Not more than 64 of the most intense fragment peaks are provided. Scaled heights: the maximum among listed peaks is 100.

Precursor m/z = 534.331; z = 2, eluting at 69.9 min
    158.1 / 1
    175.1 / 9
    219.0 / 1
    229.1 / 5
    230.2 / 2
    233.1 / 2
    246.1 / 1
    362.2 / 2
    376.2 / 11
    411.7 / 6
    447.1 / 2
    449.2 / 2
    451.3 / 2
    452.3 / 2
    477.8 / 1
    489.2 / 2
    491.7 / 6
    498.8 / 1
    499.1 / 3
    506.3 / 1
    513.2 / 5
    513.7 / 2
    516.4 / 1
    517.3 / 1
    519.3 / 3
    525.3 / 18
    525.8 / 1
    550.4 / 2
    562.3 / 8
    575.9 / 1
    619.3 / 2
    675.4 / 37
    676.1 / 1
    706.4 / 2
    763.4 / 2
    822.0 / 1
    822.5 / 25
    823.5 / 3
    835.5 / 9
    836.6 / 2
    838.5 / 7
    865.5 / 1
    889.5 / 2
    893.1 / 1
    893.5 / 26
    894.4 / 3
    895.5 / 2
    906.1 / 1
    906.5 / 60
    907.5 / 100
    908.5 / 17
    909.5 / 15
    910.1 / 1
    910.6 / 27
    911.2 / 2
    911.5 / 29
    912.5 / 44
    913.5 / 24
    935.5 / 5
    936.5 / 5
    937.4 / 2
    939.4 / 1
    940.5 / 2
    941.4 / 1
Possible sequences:
1. (+304.21)-GSLLFAR (confident, 99%)
Modified residues: a TMTpro tag on the N-terminus | Molecular formula: C43[13C]7H83N11[15N]2O12 | Intensity explained: 26% | Protein match: Peptidase S45, penicillin amidase (KY5_0653c, A0A291Q1Q8) | Protein positions: 639-645 | Observed mass: 1066.647 Da
Annotated peaks: 675.4: b4+, 893.5: b6+, 822.5: b5+, 525.3: p-H2O++, 376.2: y3-NH3+, 175.1: y1+, 562.3: b3+, 229.1: y2-NH3+, 823.5: b5+ M+1, 894.4: b6+ M+1, 706.4: y6+, 489.2: y4-NH3+

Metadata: The material is from Streptomyces formicae. Recorded for this sample: material: whole-cell biomass; medium: SFM agar; time: 5 days growth. The peptides result from digestion with trypsin. Spectra were recorded on Orbitrap Eclipse using CID fragmentation. Fragment masses are of low resolution, good to about 0.5 m/z.